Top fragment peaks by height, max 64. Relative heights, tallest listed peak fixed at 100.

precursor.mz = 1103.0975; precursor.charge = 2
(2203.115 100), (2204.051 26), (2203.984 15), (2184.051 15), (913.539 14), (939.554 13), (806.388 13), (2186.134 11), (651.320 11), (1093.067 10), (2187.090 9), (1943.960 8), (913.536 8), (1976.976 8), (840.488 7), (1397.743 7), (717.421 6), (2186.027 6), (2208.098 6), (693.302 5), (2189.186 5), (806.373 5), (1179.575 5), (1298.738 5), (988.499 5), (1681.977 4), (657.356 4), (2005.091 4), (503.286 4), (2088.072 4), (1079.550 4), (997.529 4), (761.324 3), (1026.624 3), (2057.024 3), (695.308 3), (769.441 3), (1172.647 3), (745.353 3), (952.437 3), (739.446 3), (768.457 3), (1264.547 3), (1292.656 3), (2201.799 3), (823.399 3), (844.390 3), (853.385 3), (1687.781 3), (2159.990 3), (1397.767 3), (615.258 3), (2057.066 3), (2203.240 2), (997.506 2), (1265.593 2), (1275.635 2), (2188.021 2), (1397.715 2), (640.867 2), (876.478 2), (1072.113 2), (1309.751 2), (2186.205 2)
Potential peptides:
* LVM(+15.99)QYATENIIPVTLELGGK [probable, 90%]
Molecular formula: C99H165N23O31S
Backbone bonds with an ion: 7 of 19
Precursor neutral mass: 2204.180 Da
Stretches of unproven order: L1-Y5, A6-T7, N9-I10, P12-V13, T14-L15, E16-K20
Labelled peaks:
- 503.286: y5+
- 717.421: y7+ +TL
- 913.536: y9+ +PV
- 1026.624: y10+ +I
- 651.320: b5+
- 823.399: b7+ +AT
- 952.437: b8+ +E
- 1179.575: b10+ +NI
- 1292.656: b11+ +I
- 769.441: y15-NH3++
- 988.499: y18-NH3++
- 806.373: b7-NH3+
- 1275.635: b11-NH3+

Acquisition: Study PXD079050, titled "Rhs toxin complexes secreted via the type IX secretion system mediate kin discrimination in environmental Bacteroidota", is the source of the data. Organism(s): Chryseobacterium nematophagum. Recorded for this sample: material: culture supernatant (secreted proteins); time: overnight culture; extract: TCA precipitation. For digestion, trypsin was used. Instrument = timsTOF HT.